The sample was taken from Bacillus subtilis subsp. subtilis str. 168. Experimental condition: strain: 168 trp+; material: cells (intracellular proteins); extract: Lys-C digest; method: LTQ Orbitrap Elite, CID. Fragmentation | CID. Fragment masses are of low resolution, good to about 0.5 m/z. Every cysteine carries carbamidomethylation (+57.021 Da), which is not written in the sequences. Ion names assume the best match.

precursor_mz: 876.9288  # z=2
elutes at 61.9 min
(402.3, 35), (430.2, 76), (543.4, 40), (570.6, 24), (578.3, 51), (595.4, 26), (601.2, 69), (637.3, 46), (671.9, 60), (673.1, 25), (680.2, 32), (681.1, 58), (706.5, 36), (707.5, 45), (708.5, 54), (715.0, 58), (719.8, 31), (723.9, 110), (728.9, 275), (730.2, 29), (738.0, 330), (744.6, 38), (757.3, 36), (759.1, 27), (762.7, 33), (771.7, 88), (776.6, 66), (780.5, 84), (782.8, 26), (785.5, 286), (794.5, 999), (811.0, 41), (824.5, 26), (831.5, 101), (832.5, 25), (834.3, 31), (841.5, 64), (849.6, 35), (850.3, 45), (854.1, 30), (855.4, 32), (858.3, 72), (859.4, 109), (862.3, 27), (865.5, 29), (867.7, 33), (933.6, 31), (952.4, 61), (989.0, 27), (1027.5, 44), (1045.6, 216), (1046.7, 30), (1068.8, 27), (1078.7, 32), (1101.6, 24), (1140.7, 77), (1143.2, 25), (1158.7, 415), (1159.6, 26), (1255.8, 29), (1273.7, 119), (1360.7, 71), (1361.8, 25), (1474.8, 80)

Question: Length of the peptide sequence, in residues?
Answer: Length: 15 residues.

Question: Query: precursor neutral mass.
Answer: First m/z − 1.00728, then × 2: 1751.843 Da.

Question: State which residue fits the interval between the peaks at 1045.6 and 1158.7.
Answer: The interval measures 113.1 and matches leucine or isoleucine (L/I), residue mass 113.1.

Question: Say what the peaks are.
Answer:
y5	595.4
y6	708.5
y9	1078.7
b7	831.5
b9	1045.6
b10	1158.7
b11	1273.7
b12	1360.7
b14²⁺	794.5
y5-NH3	578.3
b9-H2O	1027.5
b10-H2O	1140.7
b13-H2O²⁺	728.9
b14-H2O²⁺	785.5
b13²⁺ or y13-H2O²⁺	738.0
b13 or y13-H2O	1474.8
b7 iso1	832.5
b9 iso1	1046.7
b10 iso1	1159.6
b12 iso1	1361.8

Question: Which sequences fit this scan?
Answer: EMAETLRDVIDSNIF [confident]

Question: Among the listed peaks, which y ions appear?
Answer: y5, y6 and y9.

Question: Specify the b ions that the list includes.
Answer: b7, b9, b10, b11, b12 and b14.